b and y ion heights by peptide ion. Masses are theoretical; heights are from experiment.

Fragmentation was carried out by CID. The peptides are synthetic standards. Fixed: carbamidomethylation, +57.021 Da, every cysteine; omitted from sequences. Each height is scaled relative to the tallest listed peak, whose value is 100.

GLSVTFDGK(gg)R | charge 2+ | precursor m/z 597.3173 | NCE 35
* 175.119 / 2 <y1+>
* 258.145 / 8 <b3+>
* 357.213 / 4 <b4+>
* 368.690 / 2 <y5++>
* 417.257 / 5 <y2+>
* 419.214 / 12 <y6++>
* 458.261 / 10 <b5+>
* 468.749 / 14 <y7++>
* 474.278 / 45 <y3+>
* 512.265 / 67 <y8++>
* 568.807 / 13 <y9++>
* 589.305 / 38 <y4+>
* 605.329 / 1 <b6+>
* 720.356 / 11 <b7+>
* 736.374 / 69 <y5+>
* 837.421 / 100 <y6+>
* 936.490 / 11 <y7+>
* 1019.516 / 6 <b9+>
* 1023.522 / 9 <y8+>

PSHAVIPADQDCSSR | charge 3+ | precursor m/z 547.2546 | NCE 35
* 262.151 / 2 <y2+>
* 303.174 / 4 <b6++>
* 312.624 / 2 <y5++>
* 349.183 / 5 <y3+>
* 351.700 / 3 <b7++>
* 376.653 / 6 <y6++>
* 387.219 / 7 <b8++>
* 393.188 / 2 <b4+>
* 434.167 / 9 <y7++>
* 444.732 / 17 <b9++>
* 492.257 / 19 <b5+>
* 509.214 / 35 <y4+>
* 518.212 / 100 <y9++>
* 566.275 / 10 <b11++>
* 574.754 / 19 <y10++>
* 605.341 / 53 <b6+>
* 624.241 / 20 <y5+>
* 646.290 / 5 <b12++>
* 659.806 / 2 <y12++>
* 733.322 / 1 <b14++>
* 752.299 / 7 <y6+>
* 773.430 / 8 <b8+>
* 867.326 / 7 <y7+>
* 888.457 / 5 <b9+>
* 938.363 / 2 <y8+>
* 1035.416 / 4 <y9+>

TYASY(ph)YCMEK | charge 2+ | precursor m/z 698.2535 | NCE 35
* 265.118 / 34 <b2+>
* 276.155 / 2 <y2+>
* 336.155 / 18 <b3+>
* 407.196 / 4 <y3+>
* 423.187 / 3 <b4+>
* 530.679 / 3 <y7++>
* 566.198 / 50 <y8++>
* 567.227 / 22 <y4+>
* 647.730 / 22 <y9++>
* 666.217 / 11 <b5+>
* 730.290 / 31 <y5+>
* 829.280 / 1 <b6+>
* 973.320 / 19 <y6+>
* 989.311 / 2 <b7+>
* 1060.352 / 58 <y7+>
* 1120.352 / 1 <b8+>
* 1131.389 / 100 <y8+>
* 1249.394 / 3 <b9+>

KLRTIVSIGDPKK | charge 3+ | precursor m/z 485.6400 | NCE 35
* 147.113 / 1 <y1+>
* 244.147 / 1 <y4++>
* 306.713 / 1 <b5++>
* 329.200 / 2 <y6++>
* 356.247 / 7 <b6++>
* 372.261 / 55 <y3+>
* 399.763 / 4 <b7++>
* 422.250 / 1 <y8++>
* 456.305 / 12 <b8++>
* 542.330 / 100 <b10++>
* 544.309 / 16 <y5+>
* 590.856 / 8 <b11++>
* 612.419 / 2 <b5+>
* 654.904 / 7 <b12++>
* 657.393 / 4 <y6+>
* 663.909 / 10 <y12++>
* 711.488 / 7 <b6+>
* 744.425 / 9 <y7+>
* 798.520 / 2 <b7+>
* 843.493 / 1 <y8+>
* 1083.652 / 4 <b10+>

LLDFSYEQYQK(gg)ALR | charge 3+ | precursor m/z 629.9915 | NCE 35
* 227.175 / 8 <b2+>
* 288.203 / 1 <y2+>
* 342.202 / 5 <b3+>
* 359.240 / 2 <y3+>
* 446.754 / 3 <y6++>
* 489.271 / 2 <b4+>
* 510.783 / 2 <y7++>
* 575.304 / 4 <y8++>
* 576.303 / 1 <b5+>
* 601.378 / 4 <y4+>
* 656.836 / 7 <y9++>
* 700.352 / 17 <y10++>
* 729.437 / 1 <y5+>
* 739.366 / 1 <b6+>
* 765.367 / 2 <b11++>
* 773.886 / 19 <y11++>
* 831.400 / 100 <y12++>
* 887.942 / 15 <y13++>
* 892.500 / 1 <y6+>

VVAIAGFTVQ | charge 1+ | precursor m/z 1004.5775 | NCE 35
* 454.302 / 4 <b5+>
* 494.261 / 2 <y4+>
* 511.324 / 4 <b6+>
* 551.282 / 10 <y5+>
* 622.320 / 15 <y6+>
* 658.392 / 35 <b7+>
* 735.404 / 15 <y7+>
* 759.440 / 48 <b8+>
* 806.441 / 13 <y8+>
* 858.508 / 100 <b9+>

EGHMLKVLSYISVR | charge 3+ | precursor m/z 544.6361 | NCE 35
* 175.119 / 4 <y1+>
* 237.655 / 1 <y4++>
* 274.187 / 5 <y2+>
* 284.631 / 1 <b5++>
* 319.187 / 5 <y5++>
* 324.130 / 5 <b3+>
* 348.679 / 1 <b6++>
* 361.219 / 41 <y3+>
* 362.703 / 4 <y6++>
* 398.213 / 5 <b7++>
* 419.245 / 7 <y7++>
* 455.171 / 31 <b4+>
* 468.779 / 2 <y8++>
* 474.303 / 53 <y4+>
* 498.271 / 10 <b9++>
* 532.827 / 100 <y9++>
* 568.255 / 10 <b5+>
* 579.802 / 15 <b10++>
* 589.369 / 12 <y10++>
* 636.344 / 9 <b11++>
* 637.367 / 43 <y5+>
* 654.889 / 17 <y11++>
* 679.860 / 5 <b12++>
* 696.350 / 6 <b6+>
* 723.419 / 3 <y12++>
* 724.399 / 83 <y6+>
* 729.395 / 1 <b13++>
* 751.929 / 3 <y13++>
* 795.418 / 7 <b7+>
* 837.483 / 19 <y7+>
* 908.502 / 4 <b8+>
* 936.551 / 4 <y8+>
* 995.534 / 1 <b9+>

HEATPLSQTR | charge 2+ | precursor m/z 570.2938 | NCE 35
* 175.119 / 1 <y1+>
* 267.109 / 47 <b2+>
* 302.674 / 4 <y5++>
* 338.146 / 8 <b3+>
* 351.201 / 2 <y6++>
* 404.225 / 2 <y3+>
* 439.194 / 18 <b4+>
* 483.238 / 2 <b9++>
* 491.257 / 5 <y4+>
* 604.341 / 2 <y5+>
* 649.330 / 2 <b6+>
* 701.394 / 77 <y6+>
* 802.442 / 33 <y7+>
* 873.479 / 100 <y8+>
* 1002.521 / 30 <y9+>

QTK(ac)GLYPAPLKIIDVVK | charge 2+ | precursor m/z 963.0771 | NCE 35
* 345.250 / 15 <y3+>
* 457.241 / 1 <b4+>
* 460.277 / 5 <y4+>
* 464.315 / 1 <y8++>
* 548.360 / 2 <y10++>
* 570.325 / 9 <b5+>
* 573.361 / 4 <y5+>
* 596.887 / 5 <y11++>
* 678.419 / 4 <y12++>
* 686.445 / 4 <y6+>
* 733.388 / 11 <b6+>
* 763.471 / 6 <y14++>
* 790.956 / 2 <b14++>
* 814.540 / 14 <y7+>
* 830.441 / 5 <b7+>
* 840.490 / 7 <b15++>
* 848.524 / 20 <y15++>
* 890.024 / 4 <b16++>
* 899.048 / 11 <y16++>
* 901.478 / 4 <b8+>
* 927.624 / 2 <y8+>
* 998.531 / 3 <b9+>
* 1024.677 / 18 <y9+>
* 1095.714 / 8 <y10+>
* 1111.615 / 24 <b10+>
* 1192.766 / 100 <y11+>
* 1239.710 / 2 <b11+>
* 1352.794 / 1 <b12+>
* 1355.830 / 31 <y12+>
* 1465.878 / 4 <b13+>
* 1468.914 / 4 <y13+>
* 1525.935 / 6 <y14+>
* 1580.905 / 15 <b14+>
* 1679.973 / 2 <b15+>
* 1696.041 / 1 <y15+>
* 1779.042 / 3 <b16+>